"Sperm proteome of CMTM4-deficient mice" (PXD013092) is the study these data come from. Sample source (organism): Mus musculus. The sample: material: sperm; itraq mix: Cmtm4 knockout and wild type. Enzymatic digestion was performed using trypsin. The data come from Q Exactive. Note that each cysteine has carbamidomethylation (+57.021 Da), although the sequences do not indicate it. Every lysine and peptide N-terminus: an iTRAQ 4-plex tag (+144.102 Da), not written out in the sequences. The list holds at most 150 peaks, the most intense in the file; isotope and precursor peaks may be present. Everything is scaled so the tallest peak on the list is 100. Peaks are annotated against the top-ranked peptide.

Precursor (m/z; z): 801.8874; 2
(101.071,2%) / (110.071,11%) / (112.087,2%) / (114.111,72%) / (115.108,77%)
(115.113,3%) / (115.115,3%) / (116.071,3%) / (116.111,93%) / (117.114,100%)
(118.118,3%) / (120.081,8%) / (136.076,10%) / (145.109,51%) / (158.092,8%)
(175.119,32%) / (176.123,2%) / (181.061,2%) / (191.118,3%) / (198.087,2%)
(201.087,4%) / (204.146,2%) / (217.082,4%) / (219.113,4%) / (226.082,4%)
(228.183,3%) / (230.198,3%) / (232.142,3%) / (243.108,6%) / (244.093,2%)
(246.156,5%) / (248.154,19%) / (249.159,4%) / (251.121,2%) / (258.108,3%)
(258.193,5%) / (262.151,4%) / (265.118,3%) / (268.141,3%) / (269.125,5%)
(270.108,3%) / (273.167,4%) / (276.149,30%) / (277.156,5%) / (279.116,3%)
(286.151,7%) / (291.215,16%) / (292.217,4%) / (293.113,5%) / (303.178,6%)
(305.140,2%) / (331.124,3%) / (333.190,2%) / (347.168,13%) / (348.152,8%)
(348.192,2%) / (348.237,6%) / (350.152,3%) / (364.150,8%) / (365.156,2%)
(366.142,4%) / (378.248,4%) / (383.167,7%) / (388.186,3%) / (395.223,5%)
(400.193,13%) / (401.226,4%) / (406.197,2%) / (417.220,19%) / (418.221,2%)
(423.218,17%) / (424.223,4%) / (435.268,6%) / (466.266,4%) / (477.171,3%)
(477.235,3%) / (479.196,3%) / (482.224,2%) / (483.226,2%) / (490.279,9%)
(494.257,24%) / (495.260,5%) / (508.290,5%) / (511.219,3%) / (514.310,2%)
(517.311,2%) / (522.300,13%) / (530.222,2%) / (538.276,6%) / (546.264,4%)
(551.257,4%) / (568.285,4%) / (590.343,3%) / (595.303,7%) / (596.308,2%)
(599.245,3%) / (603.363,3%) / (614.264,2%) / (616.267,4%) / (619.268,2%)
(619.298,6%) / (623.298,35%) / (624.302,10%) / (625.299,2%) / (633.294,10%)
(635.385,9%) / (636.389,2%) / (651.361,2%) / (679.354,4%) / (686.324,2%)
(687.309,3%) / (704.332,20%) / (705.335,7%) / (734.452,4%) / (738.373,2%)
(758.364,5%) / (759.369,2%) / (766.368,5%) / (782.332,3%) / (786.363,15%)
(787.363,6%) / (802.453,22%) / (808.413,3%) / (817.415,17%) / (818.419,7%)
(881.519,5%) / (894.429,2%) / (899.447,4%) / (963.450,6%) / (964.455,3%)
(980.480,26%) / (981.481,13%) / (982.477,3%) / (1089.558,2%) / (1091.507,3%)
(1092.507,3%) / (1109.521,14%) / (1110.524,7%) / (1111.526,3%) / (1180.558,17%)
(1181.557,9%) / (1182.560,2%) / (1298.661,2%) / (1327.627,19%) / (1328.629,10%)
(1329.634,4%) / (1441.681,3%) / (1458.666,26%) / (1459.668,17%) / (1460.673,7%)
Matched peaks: Imm-Q = 101.071 | Imm-R-NH3 = 112.087 | reporter = 114.111 | reporter = 115.108 | reporter = 115.113 | reporter = 115.115 | reporter = 116.111 | reporter = 117.114 | reporter M+1 = 118.118 | Imm-F = 120.081 | Imm-Y = 136.076 | intact tag = 145.109 | y1-NH3 = 158.092 | y1 = 175.119 | y1 M+1 = 176.123 | internal FA-CO = 191.118 | internal AE = 201.087 | internal SE = 217.082 | internal FA = 219.113 | internal EN-H2O = 226.082 | internal NQ = 243.108 | internal EN = 244.093 | a1 = 248.154 | internal YL-CO = 249.159 | internal EY-CO = 265.118 | b1 = 276.149 | internal YL = 277.156 | y2-NH3 = 286.151 | internal EY = 293.113 | y2 = 303.178 | internal SEN = 331.124 | internal YLA = 348.192 | internal AEY = 364.150 | internal AEY M+1 = 365.156 | internal EYL-H2O = 388.186 | a2 = 395.223 | y3-NH3 = 400.193 | internal EYL = 406.197 | y3 = 417.220 | y3 M+1 = 418.221 | b2 = 423.218 | b2 M+1 = 424.223 | internal AEYL = 477.235 | b3 = 494.257 | b3 M+1 = 495.260 | internal FAEY = 511.219 | y4 = 546.264 | a4 = 595.303 | a4 M+1 = 596.308 | y5-NH3 = 616.267 | b4 = 623.298 | b4 M+1 = 624.302 | y5 = 633.294 | y6-H2O = 686.324 | y6-NH3 = 687.309 | y6 = 704.332 | y6 M+1 = 705.335 | a5 = 758.364 | a5 M+1 = 759.369 | b5 = 786.363 | b5 M+1 = 787.363 | y7 = 817.415 | y7 M+1 = 818.419 | b6 = 899.447 | y8-NH3 = 963.450 | y8-NH3 M+1 = 964.455 | y8 = 980.480 | y8 M+1 = 981.481 | y8 M+2 = 982.477 | y9-H2O = 1091.507 | y9-H2O M+1 = 1092.507 | y9 = 1109.521 | y9 M+1 = 1110.524 | y9 M+2 = 1111.526 | y10 = 1180.558 | y10 M+1 = 1181.557 | y10 M+2 = 1182.560 | y11 = 1327.627 | y11 M+1 = 1328.629 | y11 M+2 = 1329.634
Sequence: MFAEYLASENQR
Posterior probability: 0.99
Lower-ranked matches: nothing close
Modified residues: only the fixed ones
Theoretical neutral mass: 1601.7630 Da
Bonds covered: 11 of 11
Organism: Mus musculus
Residues the ladder does not order: none